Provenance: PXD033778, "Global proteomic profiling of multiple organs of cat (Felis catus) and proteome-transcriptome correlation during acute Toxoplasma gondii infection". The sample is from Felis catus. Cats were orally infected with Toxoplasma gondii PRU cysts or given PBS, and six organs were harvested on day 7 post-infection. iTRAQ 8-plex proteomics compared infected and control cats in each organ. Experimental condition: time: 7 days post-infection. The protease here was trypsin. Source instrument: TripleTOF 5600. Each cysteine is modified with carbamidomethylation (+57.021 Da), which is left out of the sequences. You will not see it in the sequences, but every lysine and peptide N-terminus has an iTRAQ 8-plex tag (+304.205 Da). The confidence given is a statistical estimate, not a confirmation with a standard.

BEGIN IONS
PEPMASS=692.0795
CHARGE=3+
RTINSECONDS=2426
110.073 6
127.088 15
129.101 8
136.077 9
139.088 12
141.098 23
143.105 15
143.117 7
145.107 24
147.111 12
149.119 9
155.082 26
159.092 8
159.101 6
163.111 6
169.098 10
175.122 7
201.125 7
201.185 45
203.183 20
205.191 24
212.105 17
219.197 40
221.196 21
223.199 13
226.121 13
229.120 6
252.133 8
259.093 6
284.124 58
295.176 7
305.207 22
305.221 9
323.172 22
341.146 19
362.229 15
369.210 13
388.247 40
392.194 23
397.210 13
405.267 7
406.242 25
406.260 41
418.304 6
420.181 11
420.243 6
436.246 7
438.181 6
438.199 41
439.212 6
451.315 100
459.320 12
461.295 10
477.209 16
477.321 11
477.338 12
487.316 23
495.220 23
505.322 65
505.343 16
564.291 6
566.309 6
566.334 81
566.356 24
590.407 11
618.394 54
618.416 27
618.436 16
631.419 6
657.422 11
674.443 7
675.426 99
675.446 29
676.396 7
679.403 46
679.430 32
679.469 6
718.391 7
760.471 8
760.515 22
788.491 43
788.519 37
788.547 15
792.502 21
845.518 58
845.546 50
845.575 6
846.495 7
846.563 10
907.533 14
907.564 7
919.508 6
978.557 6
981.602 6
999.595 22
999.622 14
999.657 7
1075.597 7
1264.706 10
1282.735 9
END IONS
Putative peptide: TVLGIGPGPADLIDK
Probability correct: 0.99
Next best: none close
Backbone bonds with an ion: 12 of 14
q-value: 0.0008
Organism: Felis catus
Observed mass: 2073.217 Da
Peak labels: 451.315 y1, 675.426 b4, 505.322 b2, 284.124 PAD internal, 845.546 b6, 406.260 b1, 438.199 PGPAD internal, 388.247 y4-NH3++, 788.519 b5, 679.430 y3, 618.416 b3, 566.356 y2, 487.316 b2-H2O, 323.172 PGPA internal, 792.502 y4, 341.146 GPAD internal, 999.622 b8, 907.533 y5, 397.210 PADL internal, 226.121 GPA internal, 477.338 a2, 657.422 b4-H2O, 590.407 a3, 1264.706 b11-H2O, 1282.735 b11, 252.133 PGP internal, 981.602 b8-H2O